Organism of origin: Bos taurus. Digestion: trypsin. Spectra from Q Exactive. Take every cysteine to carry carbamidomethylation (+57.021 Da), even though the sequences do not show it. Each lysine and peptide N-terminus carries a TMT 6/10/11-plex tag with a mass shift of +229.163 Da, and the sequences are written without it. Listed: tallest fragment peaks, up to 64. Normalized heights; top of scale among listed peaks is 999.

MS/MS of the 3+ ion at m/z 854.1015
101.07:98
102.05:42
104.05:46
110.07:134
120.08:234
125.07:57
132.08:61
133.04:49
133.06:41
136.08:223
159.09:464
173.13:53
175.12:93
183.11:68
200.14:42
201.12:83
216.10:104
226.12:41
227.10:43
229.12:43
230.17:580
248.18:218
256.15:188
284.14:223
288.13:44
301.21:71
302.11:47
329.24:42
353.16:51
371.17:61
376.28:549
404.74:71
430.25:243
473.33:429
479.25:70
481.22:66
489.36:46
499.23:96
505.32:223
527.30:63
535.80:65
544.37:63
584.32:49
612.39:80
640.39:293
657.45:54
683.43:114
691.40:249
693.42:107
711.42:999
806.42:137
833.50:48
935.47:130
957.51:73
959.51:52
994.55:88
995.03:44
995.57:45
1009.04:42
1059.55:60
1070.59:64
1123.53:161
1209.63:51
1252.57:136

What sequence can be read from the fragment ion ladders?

The neutral mass is 2559.283 Da for the 3+ precursor at m/z 854.1015.

y ladder from the C-terminus, baseline water + proton = 19.018:
y1 376.28: +357.26 = K(+229.16)
y2 505.32: +129.04 = E
y3 691.40: +186.08 = W
y4 806.42: +115.02 = D
y5 935.47: +129.05 = E
y7 1123.53: +188.06 = a gap consistent with G + M, or S + T
y8 1252.57: +129.04 = E
MH+ minus the last y ion: 1307.72 = a stretch that the mass alone does not identify

Series: b; read from: N-terminus; start: a proton (1.007):
b1 301.21: +300.20 = A with the terminal +229.16
b2 430.25: +129.04 = E
b3 527.30: +97.05 = P
b4 640.39: +113.09 = L/I
b5 711.42: +71.03 = A
b7 994.55: +283.13 = a gap consistent with P + W

Between the cleavages of b 994.55 and y 1252.57, by the precursor mass: 314.18 = a stretch that the mass alone does not identify

Reading, N- to C-terminus: AEPLA{283.13}{314.18}E{188.06}EDWEK (unresolved stretches are given as masses). Any L could be I.

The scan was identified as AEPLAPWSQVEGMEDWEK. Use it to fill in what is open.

283.13 Da is PW, whose residues add up to 283.132.
314.18 Da is SQV, whose residues add up to 314.159.
188.06 Da is GM, whose residues add up to 188.062.
Calculated mass 2559.272 Da; observed 2559.283 Da.

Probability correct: 0.99
Labelled peaks:
imm(Q) 101.07
imm(E) 102.05
imm(M) 104.05
imm(W) 159.09
internal-VE-CO 201.12
internal-SQ 216.10
internal-EP 227.10
internal-VE 229.12
intact tag 230.17
internal-PW-CO 256.15
internal-PW 284.14
b(1) 301.21
internal-DW 302.11
internal-PWS-H2O 353.16
internal-PWS 371.17
y(1) 376.28
b(2) 430.25
internal-PWSQ 499.23
y(2) 505.32
b(3) 527.30
a(4) 612.39
b(4) 640.39
a(5) 683.43
y(3) 691.40
b(5) 711.42
y(4) 806.42
y(5) 935.47
b(7) 994.55
y(7) 1123.53
y(8) 1252.57